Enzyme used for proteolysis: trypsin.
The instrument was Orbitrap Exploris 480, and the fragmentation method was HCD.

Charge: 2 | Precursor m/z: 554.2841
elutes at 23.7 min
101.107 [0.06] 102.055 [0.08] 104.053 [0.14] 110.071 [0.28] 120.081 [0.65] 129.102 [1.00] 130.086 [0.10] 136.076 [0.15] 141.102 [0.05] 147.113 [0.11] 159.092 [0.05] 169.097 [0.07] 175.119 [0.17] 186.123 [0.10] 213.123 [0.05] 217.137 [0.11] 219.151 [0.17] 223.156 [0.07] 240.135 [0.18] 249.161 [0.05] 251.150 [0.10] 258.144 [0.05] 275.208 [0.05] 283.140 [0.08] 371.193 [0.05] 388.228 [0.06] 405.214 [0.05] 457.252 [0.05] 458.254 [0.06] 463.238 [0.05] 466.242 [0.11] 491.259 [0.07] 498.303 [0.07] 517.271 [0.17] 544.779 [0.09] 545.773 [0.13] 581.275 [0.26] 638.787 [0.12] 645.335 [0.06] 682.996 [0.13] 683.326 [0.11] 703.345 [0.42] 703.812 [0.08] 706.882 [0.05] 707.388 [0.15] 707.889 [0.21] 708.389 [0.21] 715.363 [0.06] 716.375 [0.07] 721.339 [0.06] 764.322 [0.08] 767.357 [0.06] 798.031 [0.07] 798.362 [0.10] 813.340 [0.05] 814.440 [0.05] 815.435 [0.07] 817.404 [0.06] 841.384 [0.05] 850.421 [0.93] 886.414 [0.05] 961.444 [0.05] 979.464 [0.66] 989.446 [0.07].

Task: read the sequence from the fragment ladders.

For the precursor at m/z 554.2841 in charge state 2+, the neutral mass is 1106.554 Da.

y ladder, starting at 19.018 for water plus a proton, read from the C-terminus:
y1 175.119: +156.101 = R
y3 388.228: +213.109 = a gap (could be G + R, or N + V, in either order)
y4 517.271: +129.043 = E
y5 703.345: +186.074 = W
y6 850.421: +147.076 = F
y7 979.464: +129.043 = E
MH+ - last y ion: 128.10 = K

From a start of one proton (1.007), the b ions read from the N-terminal end:
b2 258.144: +257.137 = a gap (could be E + K, or R + T, in either order)
b3 405.214: +147.070 = F

So far the sequence reads KEFWE(213.109 Da)R, with masses in place of the unread parts.

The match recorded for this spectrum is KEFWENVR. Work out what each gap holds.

213.109 Da is NV, whose residues add up to 213.111.
Calculated mass 1106.551 Da; observed 1106.554 Da.

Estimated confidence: confident, 99%
Marked peaks: 850.421 = y6, 979.464 = y7, 120.081 = imm. F, 703.345 = y5, 240.135 = b2-H2O, 517.271 = y4, 175.119 = y1, 545.773 = precursor-NH3^2+, 102.055 = imm. E, 388.228 = y3, 101.107 = a1, 961.444 = y7-H2O, 159.092 = imm. W, 258.144 = b2, 405.214 = b3